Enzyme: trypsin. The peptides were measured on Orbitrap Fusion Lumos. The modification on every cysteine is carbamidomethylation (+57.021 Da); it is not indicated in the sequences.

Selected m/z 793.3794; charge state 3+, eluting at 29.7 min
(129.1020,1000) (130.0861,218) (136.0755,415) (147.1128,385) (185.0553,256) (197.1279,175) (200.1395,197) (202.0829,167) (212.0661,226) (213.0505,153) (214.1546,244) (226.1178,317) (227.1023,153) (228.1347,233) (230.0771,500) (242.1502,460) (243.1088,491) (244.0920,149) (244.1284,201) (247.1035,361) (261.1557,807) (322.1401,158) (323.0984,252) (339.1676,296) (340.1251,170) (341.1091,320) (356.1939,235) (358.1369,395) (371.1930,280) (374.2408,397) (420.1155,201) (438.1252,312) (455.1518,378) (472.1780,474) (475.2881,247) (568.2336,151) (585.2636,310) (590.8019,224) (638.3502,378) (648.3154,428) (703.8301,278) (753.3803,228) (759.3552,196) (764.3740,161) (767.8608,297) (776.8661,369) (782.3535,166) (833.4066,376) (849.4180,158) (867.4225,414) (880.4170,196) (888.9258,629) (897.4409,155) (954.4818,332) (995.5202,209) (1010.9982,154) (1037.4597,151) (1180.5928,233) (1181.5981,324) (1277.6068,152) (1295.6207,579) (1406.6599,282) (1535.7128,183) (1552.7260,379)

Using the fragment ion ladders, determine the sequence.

The precursor ion at m/z 793.3794 carries charge 3+, so its neutral mass is 2377.116 Da.

y ions, from the C-terminus, starting at water plus a proton (19.018):
y1 147.1128: +128.0950 = K
y2 261.1557: +114.0429 = N
y3 374.2408: +113.0851 = L/I
y4 475.2881: +101.0473 = T
y5 638.3502: +163.0621 = Y
y6 753.3803: +115.0301 = D
y7 867.4225: +114.0422 = N
y8 995.5202: +128.0977 = K
y10 1180.5928: +185.0726 = a gap, perhaps A + N, or G + Q
y11 1295.6207: +115.0279 = D
y13 1552.7260: +257.1053 = a gap, perhaps A + W, or E + Q
What is left from the last y ion to MH+: 825.40 = a gap (residues unknown)

Take a proton (1.007) as the start and read the b series from the N-terminus:
b2 230.0771: +229.0698 = a gap, perhaps D + N
b3 358.1369: +128.0598 = Q
b4 472.1780: +114.0411 = N
b5 585.2636: +113.0856 = L/I

b 585.2636 plus y 1552.7260 differs from the neutral mass plus two protons by 241.14 = a gap, perhaps L/I + Q

Partial sequence: <gap 229.0698>QNL<gap 241.14><gap 257.1053>D<gap 185.0726>KNDYTLNK. L stands for leucine or isoleucine, which have the same mass.

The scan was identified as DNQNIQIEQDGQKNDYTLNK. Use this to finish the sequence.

- DN: calculated 229.070, observed 229.0698
- QI: calculated 241.143, observed 241.14
- EQ: calculated 257.101, observed 257.1053
- GQ: calculated 185.080, observed 185.0726
The whole peptide comes to 2377.115 Da, against 2377.116 measured.

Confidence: secure
Ions assigned: y_1-H2O (129.1020), y_1-NH3 (130.0861), imm. Y (136.0755), y_1 (147.1128), int. NI-CO (200.1395), a_2 (202.0829), b_2-H2O (212.0661), b_2-NH3 (213.0505), int. IQ-CO (214.1546), int. NI (228.1347), b_2 (230.0771), int. IQ (242.1502), int. NQ (243.1088), int. QD (244.0920), y_2-NH3 (244.1284), y_2 (261.1557), b_3-H2O (340.1251), b_3-NH3 (341.1091), int. QNI (356.1939), b_3 (358.1369), int. QIE (371.1930), y_3 (374.2408), b_4-NH3 (455.1518), b_4 (472.1780), y_4 (475.2881), b_5-NH3 (568.2336), b_5 (585.2636), y_10^2 (590.8019), y_5 (638.3502), y_11^2 (648.3154), y_12-NH3^2 (703.8301), y_6 (753.3803), y_13-H2O^2 (767.8608), y_13^2 (776.8661), y_14^2 (833.4066), y_7-H2O (849.4180), y_7 (867.4225), y_15-NH3^2 (888.9258), y_15^2 (897.4409), y_8 (995.5202), y_17^2 (1010.9982), y_10 (1180.5928), y_10 isotope (1181.5981), y_11-H2O (1277.6068), y_11 (1295.6207), y_12-NH3 (1406.6599), y_13-NH3 (1535.7128), y_13 (1552.7260)